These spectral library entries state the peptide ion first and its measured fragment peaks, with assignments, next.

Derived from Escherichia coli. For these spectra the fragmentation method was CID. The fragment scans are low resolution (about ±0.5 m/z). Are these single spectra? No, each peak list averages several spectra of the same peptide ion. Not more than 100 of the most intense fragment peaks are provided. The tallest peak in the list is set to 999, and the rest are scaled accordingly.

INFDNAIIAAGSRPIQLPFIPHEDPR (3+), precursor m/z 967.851
• 272.20 [42] y_2+
• 479.20 [16]
• 750.40 [44] y_6+
• 751.40 [15] y_6+ iso1
• 771.30 [12]
• 836.40 [12]
• 841.70 [13]
• 842.50 [10]
• 858.20 [11]
• 898.20 [26] b_17++
• 901.50 [14]
• 902.20 [11]
• 930.30 [57]
• 931.30 [22]
• 1001.30 [45] y_18++
• 1002.20 [17]
• 1057.90 [70] y_19++
• 1058.80 [28]
• 1076.50 [16]
• 1077.30 [22]
• 1107.50 [40] y_9+
• 1108.60 [26] y_9+ iso1
• 1114.40 [33] y_20++
• 1115.30 [15]
• 1149.80 [10]
• 1202.50 [12]
• 1207.00 [16]
• 1207.90 [11]
• 1264.50 [11]
• 1265.10 [11]
• 1307.30 [28]
• 1308.30 [19]
• 1316.00 [999] b_24++
• 1316.70 [512]
• 1317.40 [266]
• 1337.70 [11]
• 1338.40 [33]
• 1339.30 [13]
• 1343.70 [13] b_13+
• 1658.90 [27]
• 1659.90 [104]
• 1660.90 [51]
• 1661.80 [19]
• 1729.90 [11]
• 1730.90 [10]
Assignment confidence: 0.99

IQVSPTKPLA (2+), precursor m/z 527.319
• 208.00 [31]
• 211.10 [26]
• 225.10 [99] b_2-NH3+
• 242.10 [337] b_2+
• 243.20 [41]
• 300.10 [116] y_3+
• 304.40 [20]
• 327.20 [41]
• 339.30 [26]
• 341.30 [215] b_3+
• 342.20 [30]
• 344.00 [40]
• 357.00 [27]
• 373.30 [31]
• 403.50 [30]
• 409.30 [26]
• 410.20 [74]
• 411.20 [32]
• 413.00 [29]
• 414.30 [41]
• 417.20 [39]
• 419.20 [40]
• 426.30 [33]
• 428.10 [144] b_4+ or y_4+
• 428.40 [155]
• 429.30 [35]
• 440.60 [27]
• 446.80 [68]
• 452.50 [26]
• 453.50 [27]
• 459.80 [23]
• 462.10 [47]
• 462.50 [32]
• 464.60 [36]
• 469.10 [70]
• 470.80 [77]
• 472.30 [45]
• 474.00 [76]
• 478.20 [52]
• 479.00 [45]
• 482.80 [193] b_9++
• 483.40 [94]
• 490.90 [77]
• 491.50 [55]
• 495.90 [46]
• 497.00 [58]
• 498.40 [32]
• 500.70 [39]
• 501.20 [50]
• 502.40 [62]
• 504.30 [24]
• 505.90 [46]
• 507.10 [22]
• 509.10 [153]
• 510.10 [200]
• 511.00 [28]
• 511.90 [33]
• 513.10 [31]
• 515.10 [128]
• 515.90 [67]
• 517.70 [337]
• 518.50 [455] precursor-H2O++
• 519.40 [188]
• 537.30 [53]
• 538.50 [22]
• 569.10 [24]
• 602.70 [33]
• 608.30 [24]
• 609.30 [39]
• 624.50 [23]
• 626.40 [371] y_6+
• 627.50 [107] y_6+ iso1
• 638.10 [36]
• 638.80 [40]
• 641.20 [25]
• 656.50 [42]
• 657.50 [32]
• 659.20 [33]
• 660.20 [28]
• 664.40 [91]
• 668.40 [35]
• 683.70 [171]
• 686.60 [51]
• 693.30 [27]
• 695.10 [57]
• 696.50 [24]
• 703.50 [24]
• 713.30 [647] y_7+
• 714.40 [183] y_7+ iso1
• 717.50 [31]
• 720.90 [26]
• 725.50 [25]
• 736.50 [32]
• 754.20 [184] b_7+
• 755.40 [51]
• 794.40 [24] y_8-H2O+
• 812.40 [999] y_8+
• 813.40 [331] y_8+ iso1
• 833.20 [22]
• 964.40 [21]
Assignment confidence: 0.99

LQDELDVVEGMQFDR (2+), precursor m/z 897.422
• 357.20 [45] b_3+
• 358.20 [45]
• 437.20 [150] y_3+
• 451.50 [31]
• 469.20 [31] b_4-NH3+
• 473.20 [31]
• 486.20 [37] b_4+
• 547.20 [50] y_4-H2O+
• 548.20 [35]
• 565.20 [325] y_4+
• 566.30 [96] y_4+ iso1
• 572.20 [52]
• 584.20 [33]
• 599.20 [52] b_5+
• 600.80 [49]
• 667.80 [38]
• 669.50 [36]
• 671.00 [46]
• 672.30 [34]
• 679.30 [36]
• 682.20 [45]
• 685.10 [66]
• 696.20 [166] y_5+ or b_6-H2O+
• 697.30 [66]
• 700.00 [35]
• 714.10 [86] b_6+
• 753.20 [816] y_6+
• 754.30 [262] y_6+ iso1
• 755.40 [97]
• 767.30 [34]
• 772.00 [35]
• 781.80 [33]
• 784.40 [35]
• 785.20 [65]
• 786.30 [34]
• 795.30 [78] b_7-H2O+
• 796.30 [53]
• 813.20 [235] b_7+
• 814.20 [100] b_7+ iso1
• 831.40 [34]
• 838.10 [36]
• 839.30 [36]
• 840.90 [35]
• 848.60 [38]
• 864.40 [72] y_7-H2O+
• 865.40 [57]
• 866.40 [52]
• 870.10 [121]
• 870.90 [104]
• 872.70 [32]
• 876.20 [38]
• 878.10 [39]
• 879.10 [177]
• 880.10 [173]
• 880.40 [67]
• 882.30 [999] y_7+
• 883.30 [338] y_7+ iso1
• 884.50 [141]
• 885.30 [67]
• 887.60 [33]
• 913.30 [41]
• 914.40 [32]
• 928.20 [43]
• 942.30 [47]
• 981.40 [971] y_8+
• 982.40 [339] y_8+ iso1
• 983.50 [131]
• 985.40 [33]
• 988.30 [41]
• 1023.30 [47] b_9-H2O+
• 1024.40 [36]
• 1041.30 [194] b_9+
• 1042.30 [73] b_9+ iso1
• 1080.40 [265] y_9+
• 1081.60 [116] y_9+ iso1
• 1082.50 [42]
• 1098.40 [78] b_10+
• 1120.50 [32]
• 1130.50 [47]
• 1155.60 [61]
• 1165.80 [45]
• 1195.40 [386] y_10+
• 1196.50 [163] y_10+ iso1
• 1197.40 [66]
• 1212.20 [44]
• 1229.30 [200] b_11+
• 1230.40 [88] b_11+ iso1
• 1308.60 [106] y_11+
• 1309.70 [43] y_11+ iso1
• 1340.70 [40]
• 1357.40 [75] b_12+
• 1358.60 [42] b_12+ iso1
• 1437.60 [51] y_12+
• 1438.60 [41] y_12+ iso1
• 1504.40 [40]
• 1552.70 [157] y_13+
• 1553.70 [126] y_13+ iso1
• 1554.80 [51]
• 1619.70 [58] b_14+
• 1620.70 [49] b_14+ iso1
Assignment confidence: 0.99